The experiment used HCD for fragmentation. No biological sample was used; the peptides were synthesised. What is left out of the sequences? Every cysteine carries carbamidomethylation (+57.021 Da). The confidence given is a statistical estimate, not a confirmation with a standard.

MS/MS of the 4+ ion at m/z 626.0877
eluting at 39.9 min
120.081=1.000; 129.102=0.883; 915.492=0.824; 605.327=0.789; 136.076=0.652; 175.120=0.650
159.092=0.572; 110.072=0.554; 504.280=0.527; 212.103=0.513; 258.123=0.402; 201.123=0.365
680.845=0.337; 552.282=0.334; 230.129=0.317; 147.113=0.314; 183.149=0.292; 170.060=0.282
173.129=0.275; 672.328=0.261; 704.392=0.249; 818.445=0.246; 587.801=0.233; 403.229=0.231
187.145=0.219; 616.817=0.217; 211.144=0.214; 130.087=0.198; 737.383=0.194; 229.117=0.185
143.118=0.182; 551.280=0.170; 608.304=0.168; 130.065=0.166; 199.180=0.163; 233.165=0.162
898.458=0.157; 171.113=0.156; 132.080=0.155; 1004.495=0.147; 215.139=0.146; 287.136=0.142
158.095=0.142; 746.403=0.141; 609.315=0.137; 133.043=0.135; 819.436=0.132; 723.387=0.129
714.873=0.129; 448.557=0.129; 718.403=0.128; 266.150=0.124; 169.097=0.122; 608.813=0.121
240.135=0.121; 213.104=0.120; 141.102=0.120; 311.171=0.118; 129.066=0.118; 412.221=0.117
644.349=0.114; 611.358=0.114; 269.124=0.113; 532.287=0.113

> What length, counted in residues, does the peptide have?
The peptide is 21 residues long.

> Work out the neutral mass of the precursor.
2500.322 Da [(m/z − 1.00728) × 4].

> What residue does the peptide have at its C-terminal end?
Arginine, symbol R.

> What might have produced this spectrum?
WAVEEPRLHNQLLPNVTTVER
Assignment confidence: confident

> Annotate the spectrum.
110.072 is imm. H | 143.118 is int. AV-CO | 158.095 is y1-NH3 | 159.092 is imm. W | 171.113 is int. AV | 173.129 is int. VT-CO | 175.120 is y1 | 183.149 is int. LP-CO | 201.123 is int. VT | 211.144 is int. LP | 212.103 is int. PN | 213.104 is int. PN 13C | 229.117 is int. VE | 230.129 is a2 | 258.123 is b2 | 287.136 is y2-NH3 | 311.171 is int. PNV | 403.229 is y3 | 412.221 is int. PNVT | 504.280 is y4 | 551.280 is b9-NH3^2 | 605.327 is y5 | 608.304 is b10-NH3^2 | 616.817 is b10^2 | 672.328 is b11-NH3^2 | 680.845 is b11^2 | 704.392 is y6 | 737.383 is b12^2 | 746.403 is int. PRLHNQ | 818.445 is y7 | 898.458 is y8-NH3 | 915.492 is y8